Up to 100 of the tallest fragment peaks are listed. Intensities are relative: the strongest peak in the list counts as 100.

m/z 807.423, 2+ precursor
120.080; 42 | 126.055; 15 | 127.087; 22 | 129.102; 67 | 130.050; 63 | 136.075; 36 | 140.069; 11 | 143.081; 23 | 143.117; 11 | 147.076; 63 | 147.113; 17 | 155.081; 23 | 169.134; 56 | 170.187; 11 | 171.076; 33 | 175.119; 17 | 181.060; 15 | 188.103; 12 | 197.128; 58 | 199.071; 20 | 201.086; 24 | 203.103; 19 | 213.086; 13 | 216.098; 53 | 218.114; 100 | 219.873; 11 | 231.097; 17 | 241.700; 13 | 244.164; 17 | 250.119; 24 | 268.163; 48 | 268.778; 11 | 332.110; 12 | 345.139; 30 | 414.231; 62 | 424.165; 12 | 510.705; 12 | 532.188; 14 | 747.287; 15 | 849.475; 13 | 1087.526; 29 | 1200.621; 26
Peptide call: SQESDEAIKVIPVAQ
ID confidence: 99%
Could also be: n/a
Matched intensity: 57%
Order not fixed by the main ion series: S1-Q2, S4-A7, I8-V10, P12-V13
Fragment matches: 130.050: y1-NH3, 147.076: y1, 169.134: PV-CO internal, 188.103: a2, 197.128: PV internal, 199.071: b2-NH3, 201.086: y2-NH3, 216.098: b2, 218.114: y2, 268.163: PVA internal, 332.110: ESD internal, 345.139: b3, 414.231: y4, 747.287: b7, 1087.526: b10, 1200.621: b11

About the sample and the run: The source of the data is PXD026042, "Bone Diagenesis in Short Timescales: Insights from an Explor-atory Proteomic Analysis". The sample was taken from Rattus rattus. The sample: material: limb bone; extract: acid-insoluble guanidine hydrochloride extract. Enzyme used for proteolysis: trypsin. Spectra were acquired on Q Exactive HF.